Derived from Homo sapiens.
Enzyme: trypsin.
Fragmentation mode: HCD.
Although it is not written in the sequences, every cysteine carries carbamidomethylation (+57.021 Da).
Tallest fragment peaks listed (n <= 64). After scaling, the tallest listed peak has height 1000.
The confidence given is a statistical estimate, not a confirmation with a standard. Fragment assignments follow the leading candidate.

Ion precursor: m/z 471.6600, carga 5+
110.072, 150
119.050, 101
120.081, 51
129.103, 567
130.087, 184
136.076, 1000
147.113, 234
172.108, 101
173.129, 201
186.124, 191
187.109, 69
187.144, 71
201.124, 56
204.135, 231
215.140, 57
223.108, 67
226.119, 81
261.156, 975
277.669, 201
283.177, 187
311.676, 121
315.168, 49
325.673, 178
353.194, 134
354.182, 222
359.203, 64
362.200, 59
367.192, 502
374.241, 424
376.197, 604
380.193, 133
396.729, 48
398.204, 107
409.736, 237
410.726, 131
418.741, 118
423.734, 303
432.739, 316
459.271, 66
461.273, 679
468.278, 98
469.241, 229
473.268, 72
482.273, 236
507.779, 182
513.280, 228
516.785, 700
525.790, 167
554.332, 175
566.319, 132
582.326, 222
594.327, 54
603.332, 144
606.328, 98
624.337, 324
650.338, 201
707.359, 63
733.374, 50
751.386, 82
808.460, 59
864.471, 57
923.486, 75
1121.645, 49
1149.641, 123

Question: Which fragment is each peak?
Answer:
- immonium Y, 136.076
- y3, 261.156
- b9-H2O++, 516.785
- y5, 461.273
- b6++, 376.197
- y1-H2O, 129.103
- b6-H2O++, 367.192
- y4, 374.241
- y6, 624.337
- b7++, 432.739
- b7-H2O++, 423.734
- b8++, 482.273
- y1, 147.113
- y2, 204.135
- PGKDA internal, 469.241
- b4, 513.280
- PGKDAI internal, 582.326
- SL-CO internal, 173.129
- b5, 650.338
- y2-H2O, 186.124
- PGK internal, 283.177
- y1-NH3, 130.087
- b5++, 325.673
- b9++, 525.790
- immonium H, 110.072
- y12++, 603.332
- b10-H2O++, 566.319
- b10, 1149.641
- PGKD internal, 398.204
- y6-H2O, 606.328
- b6, 751.386
- y9, 923.486
- b8-H2O++, 473.268
- TL-CO internal, 187.144
- y2-NH3, 187.109
- y8, 808.460
- b7, 864.471
- TL internal, 215.140
- SL internal, 201.124
- y12-H2O++, 594.327
- b6-H2O, 733.374
- a10, 1121.645
- KDA internal, 315.168

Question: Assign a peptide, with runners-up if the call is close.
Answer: DRLQHTLVSVPGKDAIYSLGGK
Estimated probability: 90%